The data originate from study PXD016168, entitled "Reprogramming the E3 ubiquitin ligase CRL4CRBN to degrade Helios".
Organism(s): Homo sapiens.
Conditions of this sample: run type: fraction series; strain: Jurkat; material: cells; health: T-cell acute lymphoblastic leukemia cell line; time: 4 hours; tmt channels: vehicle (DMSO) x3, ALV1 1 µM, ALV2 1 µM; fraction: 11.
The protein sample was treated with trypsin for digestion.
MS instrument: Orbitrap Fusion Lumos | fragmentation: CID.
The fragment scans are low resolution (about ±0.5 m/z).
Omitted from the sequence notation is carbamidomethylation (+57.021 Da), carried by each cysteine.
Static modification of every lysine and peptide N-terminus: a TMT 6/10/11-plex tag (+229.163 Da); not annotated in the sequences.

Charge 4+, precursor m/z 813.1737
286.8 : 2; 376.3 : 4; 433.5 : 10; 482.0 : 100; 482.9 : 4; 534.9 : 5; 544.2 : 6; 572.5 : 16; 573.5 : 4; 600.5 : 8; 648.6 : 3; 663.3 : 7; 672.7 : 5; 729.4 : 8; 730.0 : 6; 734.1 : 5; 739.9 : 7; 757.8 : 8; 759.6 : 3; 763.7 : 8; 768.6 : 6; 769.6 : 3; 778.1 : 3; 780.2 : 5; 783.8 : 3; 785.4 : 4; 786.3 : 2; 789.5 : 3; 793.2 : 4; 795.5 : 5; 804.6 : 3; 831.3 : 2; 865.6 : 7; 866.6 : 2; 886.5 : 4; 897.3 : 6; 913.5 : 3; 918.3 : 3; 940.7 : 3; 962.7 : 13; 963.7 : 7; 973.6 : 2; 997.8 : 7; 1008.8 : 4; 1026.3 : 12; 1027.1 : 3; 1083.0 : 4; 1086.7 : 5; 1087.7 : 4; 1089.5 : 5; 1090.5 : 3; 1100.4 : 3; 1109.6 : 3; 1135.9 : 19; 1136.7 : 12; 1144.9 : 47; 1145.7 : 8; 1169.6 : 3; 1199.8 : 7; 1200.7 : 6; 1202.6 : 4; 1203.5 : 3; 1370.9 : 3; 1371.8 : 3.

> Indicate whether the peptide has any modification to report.
None.

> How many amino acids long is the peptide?
Length: 26 residues.

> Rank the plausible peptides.
QSVNVESILGNSCDPEEEAPPPVPVK, 99%

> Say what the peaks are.
  286.8 y3++
  376.3 y1
  433.5 y6++
  482.0 y7++
  572.5 y3
  573.5 y3 iso1
  768.6 y5
  769.6 y5 iso1
  865.6 y6
  866.6 y6 iso1
  886.5 b6
  940.7 y15++
  962.7 y7
  963.7 y7 iso1
  973.6 b7
  1026.3 y17++
  1086.7 b8
  1087.7 b8 iso1
  1135.9 b19-H2O++
  1144.9 b19++
  1199.8 b9
  1200.7 b9 iso1
  1370.9 b11
  1371.8 b11 iso1